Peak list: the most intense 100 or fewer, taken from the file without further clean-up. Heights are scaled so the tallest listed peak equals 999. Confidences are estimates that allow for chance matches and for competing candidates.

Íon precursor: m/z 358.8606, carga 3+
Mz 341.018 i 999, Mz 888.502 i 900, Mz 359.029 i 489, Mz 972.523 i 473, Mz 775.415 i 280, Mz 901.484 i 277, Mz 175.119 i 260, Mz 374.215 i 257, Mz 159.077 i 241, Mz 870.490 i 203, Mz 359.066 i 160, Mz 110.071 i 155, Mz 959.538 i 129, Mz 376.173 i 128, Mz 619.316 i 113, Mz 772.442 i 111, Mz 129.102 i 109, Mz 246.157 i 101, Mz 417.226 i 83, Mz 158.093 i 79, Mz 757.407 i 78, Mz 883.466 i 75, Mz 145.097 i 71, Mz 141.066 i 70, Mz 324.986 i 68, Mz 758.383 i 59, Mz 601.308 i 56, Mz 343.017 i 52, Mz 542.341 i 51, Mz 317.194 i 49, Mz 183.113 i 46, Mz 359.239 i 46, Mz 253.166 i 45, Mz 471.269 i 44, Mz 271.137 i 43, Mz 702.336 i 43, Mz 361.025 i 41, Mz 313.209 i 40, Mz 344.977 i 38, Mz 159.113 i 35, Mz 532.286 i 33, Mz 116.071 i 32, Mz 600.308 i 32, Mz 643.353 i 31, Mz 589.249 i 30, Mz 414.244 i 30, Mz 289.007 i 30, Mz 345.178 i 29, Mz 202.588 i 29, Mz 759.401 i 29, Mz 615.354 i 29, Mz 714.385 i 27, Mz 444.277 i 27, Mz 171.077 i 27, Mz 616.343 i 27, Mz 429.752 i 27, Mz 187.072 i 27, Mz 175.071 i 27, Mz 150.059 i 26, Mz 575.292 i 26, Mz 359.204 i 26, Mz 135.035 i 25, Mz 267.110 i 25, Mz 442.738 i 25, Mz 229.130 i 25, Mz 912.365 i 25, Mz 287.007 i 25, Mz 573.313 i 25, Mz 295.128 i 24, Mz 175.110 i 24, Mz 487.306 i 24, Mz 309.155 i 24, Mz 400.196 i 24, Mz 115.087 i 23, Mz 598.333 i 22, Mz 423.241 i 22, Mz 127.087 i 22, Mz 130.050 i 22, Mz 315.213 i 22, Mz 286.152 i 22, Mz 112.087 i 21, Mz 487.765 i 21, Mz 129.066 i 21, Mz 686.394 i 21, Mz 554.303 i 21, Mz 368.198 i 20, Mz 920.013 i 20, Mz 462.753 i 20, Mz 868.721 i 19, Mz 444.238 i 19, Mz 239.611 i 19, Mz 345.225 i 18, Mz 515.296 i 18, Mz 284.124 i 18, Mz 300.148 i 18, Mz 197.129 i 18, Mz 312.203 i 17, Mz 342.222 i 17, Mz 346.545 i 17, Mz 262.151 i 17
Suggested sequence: DAIRSGTGAAR (99%)
Formula: C42H75N17O16
Mass error: +2.0 ppm
Cleavages seen: 10 of 10
From protein: Protein cordon-bleu (COBL, O75128)
Location: 1243-1253
Observed mass: 1073.560 Da
Stretches of unproven order: none
Fragment annotation:
| m/z | ion |
|---|---|
| 112.087 | R-NH3 immonium |
| 129.066 | internal GA |
| 158.093 | y1-NH3 |
| 159.077 | a2 |
| 175.119 | y1 |
| 187.072 | b2 |
| 229.130 | y2-NH3 |
| 246.157 | y2 |
| 317.194 | y3 |
| 374.215 | y4 |
| 414.244 | internal IRSG |
| 471.269 | y10-H2O 2+ |
| 532.286 | y6 |
| 600.308 | b6 |
| 601.308 | y7-H2O |
| 619.316 | y7 |
| 757.407 | y8-H2O |
| 758.383 | b8 |
| 775.415 | y8 |
| 870.490 | y9-H2O |
| 888.502 | y9 |
| 959.538 | y10 |

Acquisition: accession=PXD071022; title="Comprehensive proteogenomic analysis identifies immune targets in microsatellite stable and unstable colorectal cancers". The analysed material came from Homo sapiens. Digestion: none; peptides measured without protease treatment. The mass spectrometer was Orbitrap Ascend.